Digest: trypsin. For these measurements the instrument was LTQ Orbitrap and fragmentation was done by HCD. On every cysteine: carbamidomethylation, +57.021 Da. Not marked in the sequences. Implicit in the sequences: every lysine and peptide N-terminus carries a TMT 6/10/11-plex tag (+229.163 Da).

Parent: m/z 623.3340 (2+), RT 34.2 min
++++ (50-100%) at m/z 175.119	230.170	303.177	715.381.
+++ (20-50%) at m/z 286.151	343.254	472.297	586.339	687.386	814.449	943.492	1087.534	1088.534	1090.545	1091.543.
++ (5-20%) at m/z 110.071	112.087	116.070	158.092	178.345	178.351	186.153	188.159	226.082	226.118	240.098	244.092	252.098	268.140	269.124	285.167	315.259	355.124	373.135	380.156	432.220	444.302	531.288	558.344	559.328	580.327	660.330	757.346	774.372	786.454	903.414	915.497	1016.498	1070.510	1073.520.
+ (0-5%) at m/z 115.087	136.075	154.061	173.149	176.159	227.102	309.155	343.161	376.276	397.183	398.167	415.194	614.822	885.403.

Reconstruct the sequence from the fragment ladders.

Precursor at m/z 623.3340 and 2+, hence neutral mass 1244.653 Da.

The y ions, taken from the C-terminus, build up from water plus a proton (19.018):
y1 175.119: +156.101 = R
y2 303.177: +128.058 = Q
y3 432.220: +129.043 = E
y4 531.288: +99.068 = V
y5 660.330: +129.042 = E
y6 774.372: +114.042 = N
y7 903.414: +129.042 = E
What remains between the final y ion and the whole peptide (MH+)? 342.25 = L/I with the terminal +229.16

Series: b; read from: N-terminus; start: a proton (1.007):
b1 343.254: +342.247 = L/I with the terminal +229.16
b2 472.297: +129.043 = E
b3 586.339: +114.042 = N
b4 715.381: +129.042 = E
b5 814.449: +99.068 = V
b6 943.492: +129.043 = E
Interval from the last b ion to the full peptide (MH+ less H2O): 284.16 = a gap that fits Q + R (order open)

The sequence assigned to this spectrum is LENEVEQR, and its computed mass is 1244.656 Da. The steps do not tell L from I, so the letters chosen there are not shown by the ladders.

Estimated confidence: very high
Identified fragments: 175.119 y1, 303.177 y2, 432.220 y3, 531.288 y4, 660.330 y5, 774.372 y6, 903.414 y7, 343.254 b1, 472.297 b2, 586.339 b3, 715.381 b4, 814.449 b5, 943.492 b6, 158.092 y1-17, 285.167 y2-18, 286.151 y2-17, 415.194 y3-17, 757.346 y6-17, 885.403 y7-18, 315.259 a1, 444.302 a2, 558.344 a3, 687.386 a4, 786.454 a5, 915.497 a6, 614.822 p-17^2+, 226.082 EN-18 internal, 244.092 EN internal, 343.161 NEV internal, 355.124 ENE-18 internal, 373.135 ENE internal, 112.087 immonium R-17, 230.170 whole tag